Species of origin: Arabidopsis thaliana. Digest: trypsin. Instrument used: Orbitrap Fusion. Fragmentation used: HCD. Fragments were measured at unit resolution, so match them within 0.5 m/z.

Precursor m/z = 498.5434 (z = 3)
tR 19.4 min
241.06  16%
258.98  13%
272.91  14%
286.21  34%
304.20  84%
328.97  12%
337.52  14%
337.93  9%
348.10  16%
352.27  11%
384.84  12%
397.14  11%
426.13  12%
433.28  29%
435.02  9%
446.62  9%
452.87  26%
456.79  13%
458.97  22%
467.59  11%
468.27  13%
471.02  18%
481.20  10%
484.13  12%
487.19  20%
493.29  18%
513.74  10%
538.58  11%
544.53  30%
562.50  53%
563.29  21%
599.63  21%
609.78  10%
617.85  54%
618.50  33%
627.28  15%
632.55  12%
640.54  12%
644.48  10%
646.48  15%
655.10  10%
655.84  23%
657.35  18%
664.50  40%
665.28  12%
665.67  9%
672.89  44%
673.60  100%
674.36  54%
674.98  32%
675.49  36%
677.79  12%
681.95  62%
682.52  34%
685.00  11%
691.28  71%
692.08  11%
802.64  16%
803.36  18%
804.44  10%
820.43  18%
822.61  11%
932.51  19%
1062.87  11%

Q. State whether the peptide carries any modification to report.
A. No, none to report.

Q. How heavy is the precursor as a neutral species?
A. 1492.608 Da, calculated as (m/z − 1.00728) × 3.

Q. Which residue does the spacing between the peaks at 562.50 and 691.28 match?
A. Measured gap 128.78 versus residue mass 129.04: a match to glutamate (E).

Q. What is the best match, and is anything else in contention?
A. MQREEEEEEER (confidence 99%)

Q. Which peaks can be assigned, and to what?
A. y2-H2O 286.21, y2 304.20, b5²⁺ 337.93, y3 433.28, y4 562.50, y9²⁺ 617.85, y10²⁺ 681.95, y5 691.28, b6 803.36, b6 isotope 804.44, y6 820.43, b7 932.51